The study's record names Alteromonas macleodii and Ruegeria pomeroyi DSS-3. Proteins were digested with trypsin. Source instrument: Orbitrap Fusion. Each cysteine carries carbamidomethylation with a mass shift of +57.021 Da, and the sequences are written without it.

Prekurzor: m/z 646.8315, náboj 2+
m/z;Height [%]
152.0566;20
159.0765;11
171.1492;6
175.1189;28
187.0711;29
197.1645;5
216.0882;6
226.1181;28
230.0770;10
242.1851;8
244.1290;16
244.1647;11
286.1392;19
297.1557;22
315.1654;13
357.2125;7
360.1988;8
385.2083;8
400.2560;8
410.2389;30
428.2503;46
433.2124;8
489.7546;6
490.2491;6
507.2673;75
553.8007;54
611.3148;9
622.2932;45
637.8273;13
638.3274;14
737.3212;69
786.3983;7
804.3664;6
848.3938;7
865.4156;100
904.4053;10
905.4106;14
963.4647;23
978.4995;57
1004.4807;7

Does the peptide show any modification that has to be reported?
No, there is none to report.

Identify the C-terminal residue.
Arginine, symbol R.

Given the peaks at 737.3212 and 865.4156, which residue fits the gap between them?
Here the gap is 128.0944, a match for lysine (K) with its residue mass of 128.0950.

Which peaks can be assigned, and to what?
175.12 = y1, 360.20 = y3, 507.27 = y4, 622.29 = y5, 737.32 = y6, 865.42 = y7, 433.21 = y7++, 978.50 = y8, 489.75 = y8++, 553.80 = y9++, 611.31 = y10++, 187.07 = b2, 315.17 = b3, 428.25 = b4, 786.40 = b7, 848.39 = y7-NH3, 297.16 = b3-H2O, 410.24 = b4-H2O, 159.08 = a2, 400.26 = a4, 637.83 = precursor-H2O++, 242.19 = int(KL), 244.13 = int(DK), 357.21 = int(DKL), 638.33 = precursor-H2O++ iso1

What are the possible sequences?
{"ADKLKDDFGQR": "99%"}

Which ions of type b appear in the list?
b2, b3, b4 and b7.

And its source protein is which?
Shikimate dehydrogenase (NADP(+)) (aroE, Q5LLN1, Ruegeria pomeroyi), residues 163 to 173.